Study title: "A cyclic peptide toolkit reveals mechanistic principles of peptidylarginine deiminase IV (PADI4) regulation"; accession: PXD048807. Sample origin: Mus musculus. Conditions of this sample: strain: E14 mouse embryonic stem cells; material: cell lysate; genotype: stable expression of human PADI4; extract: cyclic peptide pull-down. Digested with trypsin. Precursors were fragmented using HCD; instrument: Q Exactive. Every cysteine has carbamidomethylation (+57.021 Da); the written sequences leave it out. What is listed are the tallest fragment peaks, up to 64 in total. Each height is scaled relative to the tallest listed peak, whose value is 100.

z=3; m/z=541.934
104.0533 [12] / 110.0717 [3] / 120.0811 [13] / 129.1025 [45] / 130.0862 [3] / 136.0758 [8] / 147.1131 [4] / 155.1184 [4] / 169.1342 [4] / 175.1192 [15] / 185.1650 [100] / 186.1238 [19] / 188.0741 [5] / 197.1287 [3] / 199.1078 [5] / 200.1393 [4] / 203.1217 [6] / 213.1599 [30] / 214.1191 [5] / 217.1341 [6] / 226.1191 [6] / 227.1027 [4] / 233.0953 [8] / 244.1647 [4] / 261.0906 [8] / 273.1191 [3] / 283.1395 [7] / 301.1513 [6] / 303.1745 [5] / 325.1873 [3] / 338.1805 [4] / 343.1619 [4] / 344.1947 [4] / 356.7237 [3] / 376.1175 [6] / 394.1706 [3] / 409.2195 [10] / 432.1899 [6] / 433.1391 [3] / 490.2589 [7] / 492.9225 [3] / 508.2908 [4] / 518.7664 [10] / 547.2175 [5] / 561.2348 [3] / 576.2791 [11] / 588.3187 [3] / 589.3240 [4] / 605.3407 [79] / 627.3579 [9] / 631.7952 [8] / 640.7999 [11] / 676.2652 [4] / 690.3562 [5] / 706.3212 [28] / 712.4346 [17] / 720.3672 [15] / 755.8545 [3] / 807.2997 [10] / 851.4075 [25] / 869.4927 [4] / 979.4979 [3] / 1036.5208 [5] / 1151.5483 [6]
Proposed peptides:
- LVMEDGKMDPVAYR	99%
Formula: C70H114N18O22S2 | Protein's organism: Mus musculus
Annotated peaks: imm M (104.0533) | imm Y (136.0758) | internal-PV-28 (169.1342) | y1 (175.1192) | a2 (185.1650) | internal-GK (186.1238) | internal-PV (197.1287) | b2 (213.1599) | internal-ME-28 (233.0953) | internal-ME (261.0906) | internal-DGK (301.1513) | y5^2 (303.1745) | y2 (338.1805) | internal-MED (376.1175) | y3 (409.2195) | internal-DGKM (432.1899) | internal-MEDG (433.1391) | y8^2 (490.2589) | y4 (508.2908) | y9^2 (518.7664) | y10^2 (576.2791) | y5-17 (588.3187) | y5 (605.3407) | y11-18^2 (631.7952) | y11^2 (640.7999) | y12^2 (706.3212) | y6 (720.3672) | y13^2 (755.8545) | y7 (851.4075) | y8 (979.4979) | y9 (1036.5208) | y10 (1151.5483)